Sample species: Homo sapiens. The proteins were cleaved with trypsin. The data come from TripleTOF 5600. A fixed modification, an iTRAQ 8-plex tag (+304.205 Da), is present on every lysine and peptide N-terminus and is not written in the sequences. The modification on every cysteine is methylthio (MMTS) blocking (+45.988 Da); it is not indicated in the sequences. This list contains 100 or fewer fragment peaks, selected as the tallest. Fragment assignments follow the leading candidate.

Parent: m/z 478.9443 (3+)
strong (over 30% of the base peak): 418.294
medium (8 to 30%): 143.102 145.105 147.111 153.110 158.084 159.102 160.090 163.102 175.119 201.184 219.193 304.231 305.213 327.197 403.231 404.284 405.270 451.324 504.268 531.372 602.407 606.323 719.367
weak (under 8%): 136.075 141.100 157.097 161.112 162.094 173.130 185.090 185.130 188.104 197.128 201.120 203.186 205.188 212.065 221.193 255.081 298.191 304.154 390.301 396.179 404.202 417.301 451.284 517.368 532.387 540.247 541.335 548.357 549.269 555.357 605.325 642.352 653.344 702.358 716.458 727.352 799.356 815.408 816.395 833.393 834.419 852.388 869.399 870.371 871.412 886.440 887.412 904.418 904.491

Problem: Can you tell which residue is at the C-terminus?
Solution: The residue is arginine (R).

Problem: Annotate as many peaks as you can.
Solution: 418.29: b1+, 175.12: y1+, 531.37: b2+, 305.21: tag ion, 504.27: y4+, 719.37: y6+, 403.23: y3+, 602.41: b3+, 605.33: y5+, 390.30: a1+, 716.46: b4+, 887.41: y8-NH3+, 815.41: y7-H2O+, 816.40: y7-NH3+, 886.44: y8-H2O+

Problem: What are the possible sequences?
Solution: LIANNTTVER [0.99]

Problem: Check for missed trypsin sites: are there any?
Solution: Missed sites: 0.

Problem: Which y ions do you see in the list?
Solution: y1, y3, y4, y5 and y6.